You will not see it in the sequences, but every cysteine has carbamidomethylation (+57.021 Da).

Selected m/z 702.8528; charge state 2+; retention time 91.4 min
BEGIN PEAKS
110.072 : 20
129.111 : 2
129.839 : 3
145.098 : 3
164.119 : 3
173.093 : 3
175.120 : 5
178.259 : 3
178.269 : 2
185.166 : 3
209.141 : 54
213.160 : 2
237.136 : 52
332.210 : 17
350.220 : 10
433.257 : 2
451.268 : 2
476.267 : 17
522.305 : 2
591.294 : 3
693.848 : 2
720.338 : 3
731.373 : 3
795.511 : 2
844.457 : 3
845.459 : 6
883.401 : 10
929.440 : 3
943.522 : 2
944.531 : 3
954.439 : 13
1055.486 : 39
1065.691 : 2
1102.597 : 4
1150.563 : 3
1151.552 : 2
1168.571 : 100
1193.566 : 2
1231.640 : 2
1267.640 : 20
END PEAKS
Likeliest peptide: HVITAYEDLGMR, near certain
Theoretical neutral mass: 1403.6867 Da
Backbone bonds with an ion: 9 of 11
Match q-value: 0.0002
Neutral mass: 1403.691 Da
Matched peaks:
mz,ion
110.072,Imm-H
145.098,internal TA-CO
173.093,internal TA
175.120,y1
185.166,internal VI-CO
209.141,a2
213.160,internal VI
237.136,b2
332.210,b3-H2O
350.220,b3
433.257,b4-H2O
451.268,b4
476.267,y4
522.305,b5
591.294,y5
693.848,parent-H2O^2+
720.338,y6
883.401,y7
929.440,b8
954.439,y8
1055.486,y9
1150.563,y10-H2O
1151.552,y10-NH3
1168.571,y10
1267.640,y11

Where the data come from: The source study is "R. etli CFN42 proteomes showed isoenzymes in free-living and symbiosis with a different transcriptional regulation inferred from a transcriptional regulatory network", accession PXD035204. This one is from Rhizobium etli CFN 42. The sample: strain: CFN42; material: bacteroids from root nodules; setting: symbiosis with Phaseolus vulgaris; time: 18 days post-inoculation. Digestion protease: trypsin. Recorded with HCD fragmentation (instrument: LTQ).